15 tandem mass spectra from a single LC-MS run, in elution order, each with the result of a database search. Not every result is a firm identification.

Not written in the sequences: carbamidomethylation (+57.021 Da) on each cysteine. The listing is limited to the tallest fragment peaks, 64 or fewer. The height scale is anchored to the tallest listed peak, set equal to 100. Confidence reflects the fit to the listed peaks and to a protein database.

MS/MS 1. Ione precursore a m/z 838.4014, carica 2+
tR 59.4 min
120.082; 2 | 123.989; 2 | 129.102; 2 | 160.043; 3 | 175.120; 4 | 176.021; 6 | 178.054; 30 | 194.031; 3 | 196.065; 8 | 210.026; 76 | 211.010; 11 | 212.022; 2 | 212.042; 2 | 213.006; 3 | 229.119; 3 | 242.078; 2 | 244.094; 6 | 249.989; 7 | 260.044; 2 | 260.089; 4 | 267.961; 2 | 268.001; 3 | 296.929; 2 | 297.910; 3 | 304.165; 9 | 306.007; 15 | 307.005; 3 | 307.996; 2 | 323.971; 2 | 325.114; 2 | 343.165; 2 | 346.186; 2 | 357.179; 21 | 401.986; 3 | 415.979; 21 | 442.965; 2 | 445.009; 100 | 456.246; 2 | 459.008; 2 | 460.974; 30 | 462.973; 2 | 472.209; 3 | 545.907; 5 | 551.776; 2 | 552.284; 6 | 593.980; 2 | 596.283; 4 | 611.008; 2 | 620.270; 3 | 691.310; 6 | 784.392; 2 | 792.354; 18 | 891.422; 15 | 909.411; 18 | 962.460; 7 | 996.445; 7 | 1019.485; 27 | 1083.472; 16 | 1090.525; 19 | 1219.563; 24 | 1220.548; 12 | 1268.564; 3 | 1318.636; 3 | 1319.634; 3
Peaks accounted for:
m/z 175.12: y1 +R
m/z 304.17: y2 +E
m/z 620.27: y5 +SND
m/z 691.31: y6 +A
m/z 792.35: y7 +T
m/z 891.42: y8 +V
m/z 962.46: y9 +A
m/z 1019.49: y10 +G
m/z 1090.53: y11 +A
m/z 1219.56: y12 +E
m/z 1318.64: y13 +V
m/z 229.12: b2 +ID
m/z 357.18: b3 +Q
m/z 456.25: b4 +V
m/z 784.39: b8
m/z 343.17: int(DQV)
m/z 472.21: int(DQVE)
m/z 1319.63: y13 13C
Suggested sequence: IDQVEAGAVTASNDER at M+1
Confidence: 99%

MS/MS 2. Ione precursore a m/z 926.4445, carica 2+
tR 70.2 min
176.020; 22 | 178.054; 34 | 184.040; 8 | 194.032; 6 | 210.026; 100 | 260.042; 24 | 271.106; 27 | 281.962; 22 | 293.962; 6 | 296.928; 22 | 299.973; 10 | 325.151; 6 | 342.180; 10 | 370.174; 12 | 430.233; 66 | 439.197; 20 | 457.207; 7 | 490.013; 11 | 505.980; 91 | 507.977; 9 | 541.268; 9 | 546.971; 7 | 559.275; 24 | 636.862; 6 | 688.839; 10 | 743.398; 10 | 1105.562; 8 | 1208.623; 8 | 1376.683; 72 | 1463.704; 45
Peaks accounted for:
m/z 430.23: y4
m/z 559.28: y5 +E
m/z 743.40: y7 +AI
m/z 1105.56: y10 +TNF
m/z 1376.68: y13 +PSS
m/z 688.84: y13++
m/z 1463.70: y14 +S
m/z 541.27: y5-H2O
m/z 271.11: b4-H2O
m/z 370.17: b5-H2O
m/z 457.21: b6-H2O
Suggested sequence: GGSSVSPSSTNFAIEPGEK at M+1
Confidence: 90%

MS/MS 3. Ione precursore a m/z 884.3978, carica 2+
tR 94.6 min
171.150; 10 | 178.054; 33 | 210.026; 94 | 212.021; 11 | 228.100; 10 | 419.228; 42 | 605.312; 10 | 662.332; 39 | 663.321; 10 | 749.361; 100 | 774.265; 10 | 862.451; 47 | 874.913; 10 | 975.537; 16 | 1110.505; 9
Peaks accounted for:
m/z 662.33: y6
m/z 749.36: y7 +S
m/z 862.45: y8 +I
Suggested sequence: TWADMWN(deam)ISEFPGGR
Confidence: 30%
Runners-up: TWADMWNISEFPGGR at M+1 - 15%; anything else - 55%
A deamidated peptide is hard to tell from a heavier isotope of the unmodified one.

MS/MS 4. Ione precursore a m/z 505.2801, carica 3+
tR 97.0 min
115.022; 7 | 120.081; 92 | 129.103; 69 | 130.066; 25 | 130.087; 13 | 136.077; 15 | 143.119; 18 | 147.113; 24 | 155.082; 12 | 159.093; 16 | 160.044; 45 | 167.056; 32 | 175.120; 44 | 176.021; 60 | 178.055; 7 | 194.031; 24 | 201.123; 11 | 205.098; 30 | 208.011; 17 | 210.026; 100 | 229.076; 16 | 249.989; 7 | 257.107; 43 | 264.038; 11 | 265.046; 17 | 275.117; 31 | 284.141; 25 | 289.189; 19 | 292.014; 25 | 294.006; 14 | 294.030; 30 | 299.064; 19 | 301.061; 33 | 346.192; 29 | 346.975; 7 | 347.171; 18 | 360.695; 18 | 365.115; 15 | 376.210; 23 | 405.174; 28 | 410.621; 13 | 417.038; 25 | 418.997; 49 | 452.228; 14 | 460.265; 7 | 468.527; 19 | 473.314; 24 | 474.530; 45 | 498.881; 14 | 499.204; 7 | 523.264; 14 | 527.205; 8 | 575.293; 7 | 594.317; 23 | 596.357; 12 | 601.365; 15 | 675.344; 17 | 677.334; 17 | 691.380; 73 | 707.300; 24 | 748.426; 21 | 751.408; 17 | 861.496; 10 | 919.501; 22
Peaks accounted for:
m/z 147.11: y1 +K
m/z 289.19: y3 +AA
m/z 473.31: y5 +AL
m/z 601.37: y6 +Q
m/z 748.43: y7 +F
m/z 452.23: b5
m/z 523.26: b6 +A
m/z 129.10: y1-H2O
m/z 130.09: y1-NH3
m/z 201.12: y2-NH3
m/z 677.33: b8-H2O
m/z 675.34: b15-H2O++
m/z 120.08: imm(F)
Suggested sequence: SHAGVAATAFQALAAK
Confidence: 80%
Runners-up: anything else - 20%

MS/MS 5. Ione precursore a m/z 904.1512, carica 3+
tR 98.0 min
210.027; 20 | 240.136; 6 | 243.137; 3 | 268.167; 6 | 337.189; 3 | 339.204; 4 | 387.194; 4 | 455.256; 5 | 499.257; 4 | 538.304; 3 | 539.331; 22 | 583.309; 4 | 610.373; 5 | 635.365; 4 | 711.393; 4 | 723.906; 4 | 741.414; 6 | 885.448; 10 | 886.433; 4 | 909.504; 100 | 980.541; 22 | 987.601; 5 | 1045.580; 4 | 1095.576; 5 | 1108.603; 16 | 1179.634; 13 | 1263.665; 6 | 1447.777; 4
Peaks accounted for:
m/z 539.33: y5
m/z 610.37: y6 +A
m/z 741.41: y7 +M
m/z 909.50: y9 +PA
m/z 455.26: y9++
m/z 980.54: y10 +A
m/z 1108.60: y11 +Q
m/z 1179.63: y12 +A
m/z 723.91: y15++ +PAV
m/z 387.19: b4
m/z 583.31: b6 +PV
m/z 885.45: b9 +SSQ
m/z 1095.58: b11 +PL
m/z 1263.67: b13 +PA
m/z 240.14: b3-H2O
m/z 243.14: int(LE)
m/z 268.17: int(PAV)
m/z 337.19: int(PAPA)
m/z 339.20: int(QPL)
m/z 499.26: int(PVSSQ)
m/z 538.30: int(PAVAQA)
Suggested sequence: GSLEPVSSQPLPAPAVAQAPAMAPAPVR at M+1
Confidence: 90%

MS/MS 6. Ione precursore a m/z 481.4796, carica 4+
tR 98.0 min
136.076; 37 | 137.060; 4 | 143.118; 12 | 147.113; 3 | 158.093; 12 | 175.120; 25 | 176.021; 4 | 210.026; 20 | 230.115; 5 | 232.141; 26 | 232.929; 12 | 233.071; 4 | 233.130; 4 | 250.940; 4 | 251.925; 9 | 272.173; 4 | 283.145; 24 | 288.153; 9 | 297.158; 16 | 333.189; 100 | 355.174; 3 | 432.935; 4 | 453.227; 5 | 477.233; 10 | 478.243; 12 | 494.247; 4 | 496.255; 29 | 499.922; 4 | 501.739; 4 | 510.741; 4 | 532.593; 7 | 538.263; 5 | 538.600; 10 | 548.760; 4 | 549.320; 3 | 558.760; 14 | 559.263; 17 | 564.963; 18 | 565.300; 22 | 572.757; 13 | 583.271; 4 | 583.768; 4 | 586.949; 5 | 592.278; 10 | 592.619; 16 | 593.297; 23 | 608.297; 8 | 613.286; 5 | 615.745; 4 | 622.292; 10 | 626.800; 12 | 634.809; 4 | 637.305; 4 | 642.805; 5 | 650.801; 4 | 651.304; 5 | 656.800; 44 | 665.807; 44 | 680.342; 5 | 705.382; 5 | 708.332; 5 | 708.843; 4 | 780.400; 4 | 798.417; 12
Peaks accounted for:
m/z 175.12: y1 +R
m/z 232.14: y2 +G
m/z 333.19: y3 +T
m/z 496.26: y4 +Y
m/z 297.16: y5++ +P
m/z 680.34: y6 +S
m/z 538.26: y14+++
m/z 592.62: y15+++ +Y
m/z 572.76: b9++
m/z 622.29: b10++ +V
m/z 665.81: b11++ +S
m/z 158.09: y1-NH3
m/z 478.24: y4-H2O
m/z 288.15: y5-H2O++
m/z 613.29: b10-H2O++
m/z 656.80: b11-H2O++
m/z 283.15: a2
m/z 136.08: imm(Y)
m/z 538.60: y14+++ 13C
Suggested sequence: FYDLNKDPIVSPYTGR with a calcium ion in place of two protons (+37.947 Da); the site is not settled
Confidence: 90%

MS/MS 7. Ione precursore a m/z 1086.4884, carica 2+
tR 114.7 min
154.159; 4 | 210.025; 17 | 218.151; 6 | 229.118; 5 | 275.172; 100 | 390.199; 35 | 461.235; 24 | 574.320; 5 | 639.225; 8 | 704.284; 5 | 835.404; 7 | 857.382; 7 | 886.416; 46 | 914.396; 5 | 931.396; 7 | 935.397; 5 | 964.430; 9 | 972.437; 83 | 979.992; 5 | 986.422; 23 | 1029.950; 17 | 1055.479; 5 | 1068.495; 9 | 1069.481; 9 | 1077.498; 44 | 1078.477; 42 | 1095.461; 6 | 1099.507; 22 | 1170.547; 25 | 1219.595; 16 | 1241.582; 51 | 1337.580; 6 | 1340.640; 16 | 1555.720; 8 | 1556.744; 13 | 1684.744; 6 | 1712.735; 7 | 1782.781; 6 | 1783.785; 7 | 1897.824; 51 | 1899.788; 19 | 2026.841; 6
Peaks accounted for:
m/z 218.15: y2 +AK
m/z 275.17: y3 +G
m/z 390.20: y4 +D
m/z 461.24: y5 +A
m/z 574.32: y6 +I
m/z 835.40: y8 +TC
m/z 986.42: y9 +E(na)
m/z 1099.51: y10 +I
m/z 1170.55: y11 +A
m/z 1241.58: y12 +A
m/z 1340.64: y13 +V
m/z 1555.72: y15 +SQ
m/z 886.42: y17++ +SE
m/z 972.44: y19++ +GD
m/z 1029.95: y20++ +D
m/z 229.12: b2 +ID
m/z 704.28: b7
m/z 931.40: b9 +QV
m/z 1337.58: b13
m/z 1782.78: b17
m/z 1897.82: b18 +D
m/z 935.40: y18-NH3++
m/z 1055.48: b11-H2O
m/z 1077.50: parent-H2O++
m/z 1783.79: b17 13C
Suggested sequence: IDGDSESQVAAIETCIADGAK + a sodium ion in place of a proton (+21.982 Da) (site open)
Confidence: 90%

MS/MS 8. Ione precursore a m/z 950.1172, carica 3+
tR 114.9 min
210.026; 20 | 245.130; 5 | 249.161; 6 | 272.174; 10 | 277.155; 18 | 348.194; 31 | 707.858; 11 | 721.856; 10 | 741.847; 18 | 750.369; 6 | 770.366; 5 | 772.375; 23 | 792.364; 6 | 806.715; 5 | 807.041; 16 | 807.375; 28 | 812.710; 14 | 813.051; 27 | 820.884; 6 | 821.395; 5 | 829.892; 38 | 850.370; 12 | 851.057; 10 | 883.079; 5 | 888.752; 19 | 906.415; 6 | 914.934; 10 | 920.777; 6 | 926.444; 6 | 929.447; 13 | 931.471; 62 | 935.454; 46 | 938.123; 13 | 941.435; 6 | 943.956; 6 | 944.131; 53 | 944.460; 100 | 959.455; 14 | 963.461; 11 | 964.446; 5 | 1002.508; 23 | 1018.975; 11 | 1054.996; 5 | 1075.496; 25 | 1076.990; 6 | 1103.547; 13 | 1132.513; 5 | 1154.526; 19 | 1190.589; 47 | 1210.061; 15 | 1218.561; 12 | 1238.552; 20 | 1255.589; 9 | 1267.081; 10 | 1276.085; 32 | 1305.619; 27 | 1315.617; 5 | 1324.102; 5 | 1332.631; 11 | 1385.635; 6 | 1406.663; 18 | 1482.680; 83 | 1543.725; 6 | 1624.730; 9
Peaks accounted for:
m/z 931.47: y8
m/z 1002.51: y9 +A
m/z 1103.55: y10 +T
m/z 1190.59: y11 +S
m/z 1406.66: y13 +TD
m/z 1154.53: y21++
m/z 1218.56: y22++ +Q
m/z 1276.09: y23++ +D
m/z 851.06: y23+++
m/z 1332.63: y24++ +I
m/z 888.75: y24+++
m/z 926.44: y25+++ +L
m/z 850.37: b8
m/z 963.46: b9 +I
m/z 1305.62: b12 +ITQ
m/z 721.86: b13++ +H
m/z 1543.73: b14 +T
m/z 772.38: b14++
m/z 829.89: b15++ +D
m/z 959.46: b18++ +STA
m/z 1210.06: y22-NH3++
m/z 1267.08: y23-H2O++
m/z 1324.10: y24-NH3++
m/z 820.88: b15-H2O++
m/z 914.93: b17-H2O++
m/z 935.45: a9
m/z 944.13: parent-H2O+++
m/z 944.46: parent-NH3+++
Suggested sequence: ALIDQGVDIITQHTDSTAPMQVATER with a calcium ion in place of two protons (+37.947 Da) (unlocalised)
Confidence: 90%

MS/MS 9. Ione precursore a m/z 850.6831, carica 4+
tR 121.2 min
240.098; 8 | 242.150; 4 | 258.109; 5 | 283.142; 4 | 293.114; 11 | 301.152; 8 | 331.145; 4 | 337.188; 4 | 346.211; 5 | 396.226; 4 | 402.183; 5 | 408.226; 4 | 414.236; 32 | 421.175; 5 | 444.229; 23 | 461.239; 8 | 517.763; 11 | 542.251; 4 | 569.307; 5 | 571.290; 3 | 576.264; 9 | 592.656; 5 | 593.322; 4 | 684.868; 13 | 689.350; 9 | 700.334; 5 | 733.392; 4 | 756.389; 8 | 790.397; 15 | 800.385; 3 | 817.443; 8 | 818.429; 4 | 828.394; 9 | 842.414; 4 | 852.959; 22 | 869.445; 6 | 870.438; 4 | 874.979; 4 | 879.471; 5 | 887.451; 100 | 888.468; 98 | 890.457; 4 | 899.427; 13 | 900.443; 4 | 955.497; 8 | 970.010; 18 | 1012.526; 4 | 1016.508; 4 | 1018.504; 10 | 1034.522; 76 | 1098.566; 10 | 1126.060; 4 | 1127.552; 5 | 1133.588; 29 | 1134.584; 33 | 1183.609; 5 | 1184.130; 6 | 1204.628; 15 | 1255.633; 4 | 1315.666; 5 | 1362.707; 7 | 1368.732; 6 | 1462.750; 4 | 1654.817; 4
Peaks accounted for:
m/z 346.21: y3 +QAK
m/z 461.24: y4 +D
m/z 576.26: y5 +D
m/z 689.35: y6 +L
m/z 790.40: y7 +T
m/z 887.45: y8 +P
m/z 444.23: y8++
m/z 1034.52: y9 +F
m/z 517.76: y9++
m/z 1133.59: y10 +V
m/z 1204.63: y11 +A
m/z 1016.51: y19++
m/z 301.15: b3 +N(deam)GK
m/z 414.24: b4 +I
m/z 899.43: b8
m/z 1012.53: b9 +L
m/z 1127.55: b10 +D
m/z 1255.63: b11 +K
m/z 1368.73: b12 +L
m/z 684.87: b12++
m/z 733.39: b13++ +P
m/z 817.44: b15++ +PA
m/z 852.96: b16++ +A
m/z 888.47: b17++ +A
m/z 592.66: b17+++
m/z 970.01: b18++ +Y
m/z 1098.57: b20++ +EQ
m/z 756.39: b21+++ +A
m/z 1183.61: b22++ +V
m/z 869.45: y8-H2O
m/z 1315.67: y12-NH3
m/z 283.14: b3-H2O
m/z 396.23: b4-H2O
m/z 879.47: b17-H2O++
m/z 240.10: int(QE-H2O)
m/z 258.11: int(QE)
m/z 293.11: int(YE)
m/z 337.19: int(PPAA)
m/z 408.23: int(PPAAA)
m/z 421.18: int(YEQ)
m/z 542.25: int(PTLDD)
m/z 571.29: int(PPAAAY)
m/z 1134.58: y10 13C
Suggested sequence: N(deam)GKIPQEMLDKLPPAAAYEQAVFPTLDDQAK
Confidence: 98%

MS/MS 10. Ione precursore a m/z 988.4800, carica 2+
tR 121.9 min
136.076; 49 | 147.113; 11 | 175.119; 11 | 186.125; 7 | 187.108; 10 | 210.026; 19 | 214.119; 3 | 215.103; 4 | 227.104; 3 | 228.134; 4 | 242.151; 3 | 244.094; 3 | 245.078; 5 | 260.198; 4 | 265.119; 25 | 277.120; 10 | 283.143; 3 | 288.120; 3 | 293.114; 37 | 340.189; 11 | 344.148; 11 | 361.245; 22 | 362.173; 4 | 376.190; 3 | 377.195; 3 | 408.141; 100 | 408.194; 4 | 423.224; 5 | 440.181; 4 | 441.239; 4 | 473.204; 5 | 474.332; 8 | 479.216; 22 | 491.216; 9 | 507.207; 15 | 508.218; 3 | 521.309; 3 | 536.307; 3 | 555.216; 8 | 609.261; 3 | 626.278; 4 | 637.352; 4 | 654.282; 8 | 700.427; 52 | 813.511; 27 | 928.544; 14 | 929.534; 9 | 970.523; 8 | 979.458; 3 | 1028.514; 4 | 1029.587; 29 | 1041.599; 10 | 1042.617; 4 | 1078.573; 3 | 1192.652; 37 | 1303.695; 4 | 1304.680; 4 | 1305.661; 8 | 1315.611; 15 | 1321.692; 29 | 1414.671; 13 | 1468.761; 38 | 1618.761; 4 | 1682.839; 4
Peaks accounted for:
m/z 147.11: y1 +K
m/z 260.20: y2 +L
m/z 361.25: y3 +T
m/z 474.33: y4 +I
m/z 700.43: y6 +PE
m/z 813.51: y7 +L
m/z 928.54: y8 +D
m/z 1029.59: y9 +T
m/z 1192.65: y10 +Y
m/z 1321.69: y11 +E
m/z 1468.76: y12 +F
m/z 1682.84: y14 +DV
m/z 293.11: b2 +YE
m/z 408.14: b3 +D
m/z 507.21: b4 +V
m/z 654.28: b5 +F
m/z 1303.70: y11-H2O
m/z 1304.68: y11-NH3
m/z 265.12: a2
m/z 479.22: a4
m/z 979.46: parent-NH3++
m/z 187.11: int(DV-CO)
m/z 215.10: int(DV)
m/z 227.10: int(PE)
m/z 245.08: int(ED)
m/z 277.12: int(FE)
m/z 340.19: int(LPE)
m/z 344.15: int(EDV)
m/z 362.17: int(DVF)
m/z 376.19: int(VFE)
m/z 440.18: int(FEY)
m/z 441.24: int(PEIT)
m/z 491.22: int(EDVF)
m/z 136.08: imm(Y)
Suggested sequence: YEDVFEYTDLPEITLK at M+1
Confidence: 99%

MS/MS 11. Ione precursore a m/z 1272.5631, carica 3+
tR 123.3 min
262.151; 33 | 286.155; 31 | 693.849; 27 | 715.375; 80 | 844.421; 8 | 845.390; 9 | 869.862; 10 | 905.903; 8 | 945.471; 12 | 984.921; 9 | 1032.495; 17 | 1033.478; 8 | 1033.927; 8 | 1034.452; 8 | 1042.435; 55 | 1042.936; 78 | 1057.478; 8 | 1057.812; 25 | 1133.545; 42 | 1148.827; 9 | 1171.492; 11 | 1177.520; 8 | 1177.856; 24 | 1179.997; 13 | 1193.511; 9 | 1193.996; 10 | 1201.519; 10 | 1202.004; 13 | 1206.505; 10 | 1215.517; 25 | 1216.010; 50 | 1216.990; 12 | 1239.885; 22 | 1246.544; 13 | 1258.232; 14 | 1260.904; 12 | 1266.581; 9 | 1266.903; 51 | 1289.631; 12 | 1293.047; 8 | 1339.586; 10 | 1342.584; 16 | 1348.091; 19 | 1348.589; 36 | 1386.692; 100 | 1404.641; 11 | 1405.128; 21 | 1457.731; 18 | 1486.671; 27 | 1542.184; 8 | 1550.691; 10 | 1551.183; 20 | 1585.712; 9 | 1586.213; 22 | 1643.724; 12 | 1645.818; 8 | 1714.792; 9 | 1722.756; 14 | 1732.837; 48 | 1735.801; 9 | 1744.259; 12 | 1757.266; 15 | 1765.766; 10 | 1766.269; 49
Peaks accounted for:
m/z 262.15: y2 +SR
m/z 715.38: y7
m/z 844.42: y8 +E
m/z 945.47: y9 +T
m/z 1032.50: y10 +S
m/z 1133.55: y11 +T
m/z 1289.63: y13 +GV
m/z 1386.69: y14 +P
m/z 693.85: y14++
m/z 1457.73: y15 +A
m/z 1645.82: y17 +ST
m/z 1732.84: y18 +S
m/z 1348.09: y26++
m/z 1404.64: y27++ +L
m/z 1585.71: y30++ +AQY
m/z 1765.77: y34++
m/z 1177.52: y34+++
m/z 286.16: b2 +VW
m/z 845.39: b8
m/z 1339.59: y26-NH3++
m/z 1757.27: y34-NH3++
m/z 1266.58: parent-H2O+++
m/z 1266.90: parent-NH3+++
m/z 1177.86: y34+++ 13C
m/z 1348.59: y26++ 13C
m/z 1586.21: y30++ 13C
Suggested sequence: VWSGTDAQYLGFNFNVMDSSTAPGVTSTEPGGLESR and a calcium ion in place of two protons (+37.947 Da), position not fixed by the fragments
Confidence: 40%
Runners-up: anything else - 60%

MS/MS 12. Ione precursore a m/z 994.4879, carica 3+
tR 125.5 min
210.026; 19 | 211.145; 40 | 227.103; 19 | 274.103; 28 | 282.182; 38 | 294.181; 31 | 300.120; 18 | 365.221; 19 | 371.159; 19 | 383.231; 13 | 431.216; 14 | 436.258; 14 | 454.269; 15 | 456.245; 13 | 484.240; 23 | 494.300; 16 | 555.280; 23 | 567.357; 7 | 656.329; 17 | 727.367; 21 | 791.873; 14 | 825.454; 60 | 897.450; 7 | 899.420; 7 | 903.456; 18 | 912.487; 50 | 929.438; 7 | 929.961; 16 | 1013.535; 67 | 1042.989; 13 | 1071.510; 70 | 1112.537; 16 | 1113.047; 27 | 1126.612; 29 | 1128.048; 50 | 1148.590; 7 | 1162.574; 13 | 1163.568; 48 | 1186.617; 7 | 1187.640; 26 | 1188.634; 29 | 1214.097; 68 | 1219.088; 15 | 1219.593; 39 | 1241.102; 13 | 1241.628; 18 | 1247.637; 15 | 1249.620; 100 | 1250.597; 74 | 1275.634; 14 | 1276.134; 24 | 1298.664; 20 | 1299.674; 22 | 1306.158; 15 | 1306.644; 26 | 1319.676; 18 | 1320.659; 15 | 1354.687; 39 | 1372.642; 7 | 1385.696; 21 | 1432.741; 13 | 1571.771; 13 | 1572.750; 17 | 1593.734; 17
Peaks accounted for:
m/z 294.18: y2 +FK
m/z 494.30: y4 +SL
m/z 825.45: y7 +PSF
m/z 912.49: y8 +S
m/z 1013.54: y9 +T
m/z 1126.61: y10 +L
m/z 1241.63: y11 +D
m/z 1298.66: y12 +G
m/z 1385.70: y13 +S
m/z 1593.73: y15 +GE(na)
m/z 929.44: y17++ +TY
m/z 1042.99: y19++ +NL
m/z 1071.51: y20++ +G
m/z 1128.05: y21++ +I
m/z 1163.57: y22++ +A
m/z 1214.10: y23++ +T
m/z 1249.62: y24++ +A
m/z 1306.16: y25++ +I
m/z 1354.69: y26++ +P
m/z 903.46: y26+++
m/z 274.10: b3 +SGE
m/z 371.16: b4 +P
m/z 484.24: b5 +I
m/z 555.28: b6 +A
m/z 656.33: b7 +T
m/z 727.37: b8 +A
m/z 1241.10: y24-NH3++
m/z 456.25: a5
m/z 211.15: int(PI)
m/z 227.10: int(EP)
m/z 282.18: int(PIA)
m/z 383.23: int(PIAT)
m/z 454.27: int(PIATA)
m/z 567.36: int(PIATAI)
m/z 1299.67: y12 13C
Suggested sequence: SGEPIATAIGNLTYGESGDLTSPSFSLFK, carrying a sodium ion in place of a proton (+21.982 Da) at an undetermined site
Confidence: 90%

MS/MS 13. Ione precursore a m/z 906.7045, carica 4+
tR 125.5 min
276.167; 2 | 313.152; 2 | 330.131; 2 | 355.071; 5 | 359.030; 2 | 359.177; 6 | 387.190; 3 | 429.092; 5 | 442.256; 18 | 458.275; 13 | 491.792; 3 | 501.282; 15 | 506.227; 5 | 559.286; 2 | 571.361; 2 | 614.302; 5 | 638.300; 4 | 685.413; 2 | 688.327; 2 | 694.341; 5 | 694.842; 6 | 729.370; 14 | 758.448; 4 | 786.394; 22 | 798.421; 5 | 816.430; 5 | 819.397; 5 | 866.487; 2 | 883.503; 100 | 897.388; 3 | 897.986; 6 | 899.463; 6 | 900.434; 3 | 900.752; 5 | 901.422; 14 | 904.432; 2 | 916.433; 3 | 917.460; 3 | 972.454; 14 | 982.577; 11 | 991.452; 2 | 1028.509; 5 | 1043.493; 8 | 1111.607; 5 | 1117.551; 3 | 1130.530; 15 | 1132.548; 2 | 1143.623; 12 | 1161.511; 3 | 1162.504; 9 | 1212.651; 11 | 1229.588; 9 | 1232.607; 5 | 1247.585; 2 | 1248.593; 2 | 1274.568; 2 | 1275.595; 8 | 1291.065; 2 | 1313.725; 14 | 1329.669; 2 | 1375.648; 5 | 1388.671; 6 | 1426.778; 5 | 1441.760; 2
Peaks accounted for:
m/z 458.28: y4
m/z 571.36: y5 +L
m/z 685.41: y6 +N
m/z 883.50: y8 +PT
m/z 442.26: y8++
m/z 982.58: y9 +V
m/z 491.79: y9++
m/z 1111.61: y10 +E
m/z 1212.65: y11 +T
m/z 1426.78: y13 +DV
m/z 816.43: b9
m/z 917.46: b10 +T
m/z 1117.55: b12 +EA
m/z 1375.65: b14 +EE
m/z 866.49: y8-NH3
m/z 614.30: b7-H2O
m/z 798.42: b9-H2O
m/z 899.46: b10-H2O
m/z 1028.51: b11-H2O
m/z 313.15: int(PTN)
m/z 330.13: int(EAE)
m/z 506.23: int(YNLD)
Suggested sequence: LAGMTGTALTEAEEFGNIYNLDVTEVPTNLPVSR at M+1
Confidence: 80%
Runners-up: LAGMTGTALTEAEEFGN(deam)IYNLDVTEVPTNLPVSR - 5%; anything else - 15%
A deamidated peptide is hard to tell from a heavier isotope of the unmodified one.

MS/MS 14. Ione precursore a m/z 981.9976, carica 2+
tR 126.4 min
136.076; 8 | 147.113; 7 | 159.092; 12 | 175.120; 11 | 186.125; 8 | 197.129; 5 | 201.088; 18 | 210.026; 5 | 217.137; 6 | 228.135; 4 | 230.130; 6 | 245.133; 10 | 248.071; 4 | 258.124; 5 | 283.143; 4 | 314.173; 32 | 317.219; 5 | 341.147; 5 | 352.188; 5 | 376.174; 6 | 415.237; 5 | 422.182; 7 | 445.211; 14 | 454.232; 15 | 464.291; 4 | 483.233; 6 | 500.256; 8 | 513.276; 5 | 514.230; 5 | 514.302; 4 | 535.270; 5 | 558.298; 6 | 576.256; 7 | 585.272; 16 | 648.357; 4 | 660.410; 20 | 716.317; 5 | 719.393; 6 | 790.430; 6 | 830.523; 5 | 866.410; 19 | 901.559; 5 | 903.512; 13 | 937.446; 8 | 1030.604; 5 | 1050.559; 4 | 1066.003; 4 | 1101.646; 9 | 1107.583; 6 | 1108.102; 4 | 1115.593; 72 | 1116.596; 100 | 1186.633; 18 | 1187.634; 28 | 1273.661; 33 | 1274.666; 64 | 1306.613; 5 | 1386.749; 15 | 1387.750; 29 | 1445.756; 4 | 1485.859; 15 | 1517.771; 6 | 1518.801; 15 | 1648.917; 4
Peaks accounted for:
m/z 175.12: y1 +R
m/z 422.18: y3 +CS
m/z 535.27: y4 +L
m/z 648.36: y5 +L
m/z 719.39: y6 +A
m/z 790.43: y7 +A
m/z 903.51: y8 +L
m/z 1115.59: y10 +PD
m/z 558.30: y10++
m/z 1186.63: y11 +A
m/z 1273.66: y12 +S
m/z 1386.75: y13 +L
m/z 1517.77: y14 +M
m/z 201.09: b2 +AE
m/z 314.17: b3 +L
m/z 445.21: b4 +M
m/z 576.26: b5 +M
m/z 376.17: int(LMM)
m/z 1116.60: y10 13C
m/z 1187.63: y11 13C
m/z 1274.67: y12 13C
m/z 1387.75: y13 13C
Suggested sequence: AELMMLSAPDLAALLCSR at M+1
Confidence: 99%

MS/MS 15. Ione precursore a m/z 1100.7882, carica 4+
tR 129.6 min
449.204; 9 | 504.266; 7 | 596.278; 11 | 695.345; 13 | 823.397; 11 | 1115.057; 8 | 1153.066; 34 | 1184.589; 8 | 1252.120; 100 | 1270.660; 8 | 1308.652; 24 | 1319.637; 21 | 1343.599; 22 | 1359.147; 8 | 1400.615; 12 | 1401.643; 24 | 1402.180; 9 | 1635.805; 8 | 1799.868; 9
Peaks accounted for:
m/z 504.27: y4
m/z 1319.64: y11
m/z 1635.81: y14 +GMK
m/z 1153.07: y19++
m/z 1252.12: y21++ +PT
m/z 1308.65: y22++ +L
m/z 449.20: b4
m/z 596.28: b5 +F
m/z 695.35: b6 +V
m/z 823.40: b8 +GA
m/z 1343.60: b12
m/z 1400.62: b13 +G
Suggested sequence: VFSDFVGAQDNYGPVSVLPTPVYFYGMKPEDEVFVDIEK at M+2
Confidence: 90%

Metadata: The peptides come from proteins digested with trypsin. Which instrument? Q Exactive.